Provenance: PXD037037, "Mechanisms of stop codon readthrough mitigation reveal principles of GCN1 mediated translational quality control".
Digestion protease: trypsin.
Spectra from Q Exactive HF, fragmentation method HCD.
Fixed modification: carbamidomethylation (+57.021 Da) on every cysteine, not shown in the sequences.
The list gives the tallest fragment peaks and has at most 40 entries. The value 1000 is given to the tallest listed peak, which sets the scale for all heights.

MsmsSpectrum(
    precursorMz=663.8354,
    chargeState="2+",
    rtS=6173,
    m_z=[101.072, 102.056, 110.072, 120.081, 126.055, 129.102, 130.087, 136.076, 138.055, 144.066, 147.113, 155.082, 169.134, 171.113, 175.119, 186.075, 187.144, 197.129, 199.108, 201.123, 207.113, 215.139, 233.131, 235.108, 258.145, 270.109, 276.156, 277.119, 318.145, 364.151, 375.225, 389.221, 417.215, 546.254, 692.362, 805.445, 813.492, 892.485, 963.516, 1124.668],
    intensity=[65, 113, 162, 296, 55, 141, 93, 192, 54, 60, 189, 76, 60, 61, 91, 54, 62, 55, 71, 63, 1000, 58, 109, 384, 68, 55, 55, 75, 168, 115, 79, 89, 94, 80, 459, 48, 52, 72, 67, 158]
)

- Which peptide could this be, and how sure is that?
  SFEASLPGYVEK
Confidence: 99%

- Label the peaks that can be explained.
  a(2)+ 207.113
y(6)+ 692.362
b(2)+ 235.108
immonium F 120.081
immonium Y 136.076
y(1)+ 147.113
internal-PGY 318.145
y(1)-H2O+ 129.102
b(3)+ 364.151
immonium E 102.056
internal-PGYV 417.215
y(1)-NH3+ 130.087
internal-PGYVE 546.254
y(3)+ 375.225
internal-PG 155.082
internal-FE 277.119
y(8)+ 892.485
y(2)-H2O+ 258.145
y(9)+ 963.516
internal-SL 201.123
y(2)+ 276.156
y(7)+ 805.445